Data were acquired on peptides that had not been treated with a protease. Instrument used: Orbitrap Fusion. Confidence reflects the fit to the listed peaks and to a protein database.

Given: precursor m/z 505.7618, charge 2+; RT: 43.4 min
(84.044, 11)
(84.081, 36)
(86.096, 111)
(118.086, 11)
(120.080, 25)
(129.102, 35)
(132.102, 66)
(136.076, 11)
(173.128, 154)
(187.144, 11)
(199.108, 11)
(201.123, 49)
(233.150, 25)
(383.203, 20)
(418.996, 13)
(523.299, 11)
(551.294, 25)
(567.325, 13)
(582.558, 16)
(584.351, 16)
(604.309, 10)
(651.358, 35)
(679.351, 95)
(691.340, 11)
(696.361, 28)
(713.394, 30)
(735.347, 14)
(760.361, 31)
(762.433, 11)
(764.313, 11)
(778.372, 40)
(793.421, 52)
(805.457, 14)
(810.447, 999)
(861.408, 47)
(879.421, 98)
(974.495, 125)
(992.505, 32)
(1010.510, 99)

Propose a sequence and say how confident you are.
1) KVFNDSSTL (almost certain)

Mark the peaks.
84.081 imm K-NH3
86.096 imm L/I
120.080 imm F
132.102 y1
233.150 y2
604.309 b5
691.340 b6
760.361 b7-H2O
778.372 b7
861.408 b8-H2O
879.421 b8
1010.510 p

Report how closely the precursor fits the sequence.
The mass error is +1.0 ppm, as the calculated m/z is 505.7613.

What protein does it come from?
Zinc finger protein 891 (ZNF891, A8MT65), residues 355 to 363.

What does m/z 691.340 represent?
The ion b6 accounts for m/z 691.340: the first 6 residues (KVFNDS), charge 1+.